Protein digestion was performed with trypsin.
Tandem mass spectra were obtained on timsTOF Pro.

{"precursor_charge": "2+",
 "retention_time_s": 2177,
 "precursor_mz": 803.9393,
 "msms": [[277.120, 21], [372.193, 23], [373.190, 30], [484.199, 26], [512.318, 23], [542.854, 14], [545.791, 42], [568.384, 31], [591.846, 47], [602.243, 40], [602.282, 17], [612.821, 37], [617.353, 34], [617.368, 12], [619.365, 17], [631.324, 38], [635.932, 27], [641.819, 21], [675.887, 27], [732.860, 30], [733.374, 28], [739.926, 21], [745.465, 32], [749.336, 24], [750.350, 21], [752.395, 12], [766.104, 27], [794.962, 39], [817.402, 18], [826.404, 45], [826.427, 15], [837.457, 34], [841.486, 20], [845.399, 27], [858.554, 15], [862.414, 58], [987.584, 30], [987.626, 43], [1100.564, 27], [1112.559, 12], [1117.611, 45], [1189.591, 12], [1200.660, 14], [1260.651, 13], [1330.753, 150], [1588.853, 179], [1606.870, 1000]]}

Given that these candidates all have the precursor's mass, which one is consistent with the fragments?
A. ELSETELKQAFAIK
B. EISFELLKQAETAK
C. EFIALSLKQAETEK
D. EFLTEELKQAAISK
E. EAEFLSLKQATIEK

D

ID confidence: 99%
Interpreted peaks:
mz,ion
617.368,y6
745.465,y7
858.554,y8
987.584,y9
1330.753,y12
277.120,b2
749.336,b6
862.414,b7
1189.591,b10
1260.651,b11
1200.660,y11-NH3
372.193,b3-H2O
602.282,b5-H2O
1100.564,b9-H2O
1606.870,prec